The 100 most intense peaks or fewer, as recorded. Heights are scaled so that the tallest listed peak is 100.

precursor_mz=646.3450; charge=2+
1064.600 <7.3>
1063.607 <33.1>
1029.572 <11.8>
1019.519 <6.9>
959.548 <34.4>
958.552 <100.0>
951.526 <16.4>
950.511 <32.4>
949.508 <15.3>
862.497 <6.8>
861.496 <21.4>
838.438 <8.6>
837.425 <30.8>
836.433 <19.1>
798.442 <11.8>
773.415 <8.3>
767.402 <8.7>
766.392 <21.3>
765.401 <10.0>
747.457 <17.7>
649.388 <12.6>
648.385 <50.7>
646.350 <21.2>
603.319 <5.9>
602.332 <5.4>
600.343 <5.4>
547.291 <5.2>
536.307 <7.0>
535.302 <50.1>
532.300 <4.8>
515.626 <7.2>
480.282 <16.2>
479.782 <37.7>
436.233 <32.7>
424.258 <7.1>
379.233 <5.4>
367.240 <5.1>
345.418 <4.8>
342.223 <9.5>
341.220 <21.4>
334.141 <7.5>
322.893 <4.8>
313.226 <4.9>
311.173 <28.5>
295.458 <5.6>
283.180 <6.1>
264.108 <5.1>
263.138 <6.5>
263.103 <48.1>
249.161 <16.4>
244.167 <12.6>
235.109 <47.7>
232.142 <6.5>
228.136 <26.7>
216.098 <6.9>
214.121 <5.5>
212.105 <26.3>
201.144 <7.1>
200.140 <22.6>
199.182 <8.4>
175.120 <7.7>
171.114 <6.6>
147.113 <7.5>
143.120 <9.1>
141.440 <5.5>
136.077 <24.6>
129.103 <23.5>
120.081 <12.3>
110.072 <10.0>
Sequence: DFAPNVIVGFGR
Confidence: high
Error: +2.6 ppm
Explained intensity: 53%
Bond coverage: 9 of 11
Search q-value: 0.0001
From protein: Acetyl-CoA carboxylase, carboxyltransferase component (SAMN02745219_00002, A0A1M6A4P3)
Location: 301-312
Measured neutral mass: 1290.675 Da
Order not shown by the fragments: D1-F2, G9-F10
Fragment ions: {"958.552": "y9", "648.385": "y6", "535.302": "y5", "263.103": "b2", "235.109": "a2", "479.782": "y9(2+)", "959.548": "y9 13C", "436.233": "y4", "311.173": "int. PNV", "212.105": "int. PN", "861.496": "y8", "646.350": "precursor(2+)", "747.457": "y7", "480.282": "y9(2+) 13C", "649.388": "y6 13C", "120.081": "Imm-F", "175.120": "y1", "334.141": "b3", "424.258": "int. PNVI", "536.307": "y5 13C", "862.497": "y8 13C", "232.142": "y2", "214.121": "int. NV", "264.108": "b2 13C"}

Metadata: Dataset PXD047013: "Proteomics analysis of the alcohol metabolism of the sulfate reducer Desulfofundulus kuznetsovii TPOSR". The sample was taken from Desulfofundulus sp. TPOSR. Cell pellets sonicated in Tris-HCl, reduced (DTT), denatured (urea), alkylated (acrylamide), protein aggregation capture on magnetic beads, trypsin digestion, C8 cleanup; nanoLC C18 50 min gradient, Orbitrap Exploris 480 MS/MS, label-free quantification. Conditions of this sample: strain: TPOSR (DSM 110707); genome: GCF_011393055.1; material: cells; treatment: lactate (20 mM) as electron donor; time: mid-exponential phase. enzyme=trypsin. These are HCD spectra acquired on Orbitrap Exploris 480.